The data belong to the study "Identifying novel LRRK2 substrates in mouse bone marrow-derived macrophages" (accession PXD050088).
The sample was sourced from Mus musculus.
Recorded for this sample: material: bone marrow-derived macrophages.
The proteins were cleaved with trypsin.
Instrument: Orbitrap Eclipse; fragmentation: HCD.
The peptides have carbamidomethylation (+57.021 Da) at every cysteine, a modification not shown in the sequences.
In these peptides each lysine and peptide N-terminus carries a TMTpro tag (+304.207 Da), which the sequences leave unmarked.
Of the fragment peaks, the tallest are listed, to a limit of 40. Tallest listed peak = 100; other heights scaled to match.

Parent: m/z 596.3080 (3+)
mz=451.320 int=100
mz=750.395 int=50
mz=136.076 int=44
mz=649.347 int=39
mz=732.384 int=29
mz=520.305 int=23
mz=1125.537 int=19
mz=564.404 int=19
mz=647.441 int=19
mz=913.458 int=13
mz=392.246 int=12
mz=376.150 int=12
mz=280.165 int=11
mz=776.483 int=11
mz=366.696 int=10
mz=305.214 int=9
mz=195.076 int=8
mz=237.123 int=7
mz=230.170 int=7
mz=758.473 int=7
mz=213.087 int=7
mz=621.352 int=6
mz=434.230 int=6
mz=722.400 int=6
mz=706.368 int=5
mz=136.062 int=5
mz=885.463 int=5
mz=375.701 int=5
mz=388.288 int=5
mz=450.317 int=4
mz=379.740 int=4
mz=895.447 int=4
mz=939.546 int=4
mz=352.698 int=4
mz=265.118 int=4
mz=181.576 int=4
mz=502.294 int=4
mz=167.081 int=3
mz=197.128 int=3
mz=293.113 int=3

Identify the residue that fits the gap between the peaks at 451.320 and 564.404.
The interval measures 113.084 and matches leucine or isoleucine (L/I), residue mass 113.084.

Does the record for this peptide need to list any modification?
Modified: yes (phosphorylation on T7).

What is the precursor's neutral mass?
The neutral mass is 1785.902 Da, from (m/z − 1.00728) × 3.

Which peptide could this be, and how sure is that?
SQETYET[+79.9663]LK
Assignment confidence: 99%
Other possibilities: n/a

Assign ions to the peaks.
| m/z | ion |
|---|---|
| 136.076 | immonium Y |
| 237.123 | internal TY-28 |
| 265.118 | internal TY |
| 293.113 | internal YE |
| 305.214 | tag ion |
| 392.246 | b1 |
| 451.320 | y1 |
| 502.294 | b2-18 |
| 520.305 | b2 |
| 564.404 | y2 |
| 621.352 | a3 |
| 647.441 | y3-98 |
| 649.347 | b3 |
| 722.400 | a4 |
| 732.384 | b4-18 |
| 750.395 | b4 |
| 776.483 | y4-98 |
| 885.463 | a5 |
| 895.447 | b5-18 |
| 913.458 | b5 |
| 939.546 | y5-98 |
| 1125.537 | b7-98 |

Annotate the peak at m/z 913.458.
You are looking at b5 at m/z 913.458, which corresponds to the first 5 residues (SQETY), charge 1+.